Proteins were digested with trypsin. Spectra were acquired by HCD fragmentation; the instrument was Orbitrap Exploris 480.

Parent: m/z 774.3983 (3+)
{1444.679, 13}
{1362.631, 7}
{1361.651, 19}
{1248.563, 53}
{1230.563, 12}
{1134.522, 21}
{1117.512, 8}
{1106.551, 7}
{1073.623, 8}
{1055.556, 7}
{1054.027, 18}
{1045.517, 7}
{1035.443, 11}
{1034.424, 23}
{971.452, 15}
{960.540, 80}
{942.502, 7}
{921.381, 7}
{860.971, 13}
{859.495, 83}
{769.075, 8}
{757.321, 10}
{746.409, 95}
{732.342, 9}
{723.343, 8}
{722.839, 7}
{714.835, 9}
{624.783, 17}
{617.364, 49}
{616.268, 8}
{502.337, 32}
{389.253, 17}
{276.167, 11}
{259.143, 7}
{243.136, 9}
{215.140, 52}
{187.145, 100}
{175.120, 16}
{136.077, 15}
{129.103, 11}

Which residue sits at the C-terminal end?
Arginine (R)

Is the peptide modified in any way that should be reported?
None to report.

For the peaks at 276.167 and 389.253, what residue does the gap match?
Difference 113.086, in line with leucine or isoleucine (L/I) (residue mass 113.084).

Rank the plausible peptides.
TIIEDHFDYNLTLEDLLTR, near certain

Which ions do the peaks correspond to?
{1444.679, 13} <b12-H2O>
{1362.631, 7} <?>
{1361.651, 19} <b11>
{1248.563, 53} <b10>
{1230.563, 12} <?>
{1134.522, 21} <b9>
{1117.512, 8} <?>
{1106.551, 7} <?>
{1073.623, 8} <y9>
{1055.556, 7} <?>
{1054.027, 18} <y17++>
{1045.517, 7} <y17-NH3++>
{1035.443, 11} <?>
{1034.424, 23} <?>
{971.452, 15} <b8>
{960.540, 80} <y8>
{942.502, 7} <?>
{921.381, 7} <?>
{860.971, 13} <?>
{859.495, 83} <y7>
{769.075, 8} <?>
{757.321, 10} <?>
{746.409, 95} <y6>
{732.342, 9} <?>
{723.343, 8} <b12-NH3++>
{722.839, 7} <b12-H2O++>
{714.835, 9} <?>
{624.783, 17} <b10++>
{617.364, 49} <y5>
{616.268, 8} <b10-NH3++>
{502.337, 32} <y4>
{389.253, 17} <y3>
{276.167, 11} <y2>
{259.143, 7} <y2-NH3>
{243.136, 9} <int(IE)>
{215.140, 52} <b2>
{187.145, 100} <a2>
{175.120, 16} <y1>
{136.077, 15} <imm Y>
{129.103, 11} <?>